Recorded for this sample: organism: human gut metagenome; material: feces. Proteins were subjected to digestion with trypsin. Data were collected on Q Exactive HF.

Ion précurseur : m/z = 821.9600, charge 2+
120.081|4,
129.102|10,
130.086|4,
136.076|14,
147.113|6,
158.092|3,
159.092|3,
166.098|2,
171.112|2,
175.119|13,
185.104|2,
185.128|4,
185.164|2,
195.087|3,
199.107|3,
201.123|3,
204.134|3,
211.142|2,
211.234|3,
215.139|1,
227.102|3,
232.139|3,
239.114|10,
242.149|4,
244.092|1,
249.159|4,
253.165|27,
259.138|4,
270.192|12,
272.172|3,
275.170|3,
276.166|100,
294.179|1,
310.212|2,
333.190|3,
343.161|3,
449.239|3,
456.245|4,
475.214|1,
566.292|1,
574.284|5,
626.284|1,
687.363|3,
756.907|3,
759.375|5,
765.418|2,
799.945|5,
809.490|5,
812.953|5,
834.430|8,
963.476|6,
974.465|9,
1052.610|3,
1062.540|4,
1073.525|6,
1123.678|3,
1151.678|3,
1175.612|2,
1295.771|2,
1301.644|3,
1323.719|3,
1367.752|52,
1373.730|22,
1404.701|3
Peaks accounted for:
m/z 175.119: y1 +R
m/z 276.166: y2 +T
m/z 834.430: y8
m/z 963.476: y9 +E
m/z 1062.540: y10 +V
m/z 1373.730: y13 +PTL
m/z 687.363: y13++
m/z 765.418: y14++ +R
m/z 270.192: b2 +IR
m/z 809.490: b7
m/z 1052.610: b10 +GSV
m/z 1151.678: b11 +V
m/z 1367.752: b13 +TD
m/z 158.092: y1-NH3
m/z 259.138: y2-NH3
m/z 475.214: y4-NH3
m/z 574.284: y5-NH3
m/z 756.907: y14-NH3++
m/z 253.165: b2-NH3
m/z 1123.678: a11
m/z 812.953: precursor-H2O++
m/z 171.112: internal PT-CO
m/z 199.107: internal PT
m/z 201.123: internal VT
m/z 215.139: internal TL
Sequences that fit:
- IRPTLVEGSVVTDTR, probability 0.99
Formula: C70H123N21O24
Intensity explained: 67%
Bonds covered: 9 of 14
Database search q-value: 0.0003
Order taken from the database: P3-L5, G8-V10, T12-D13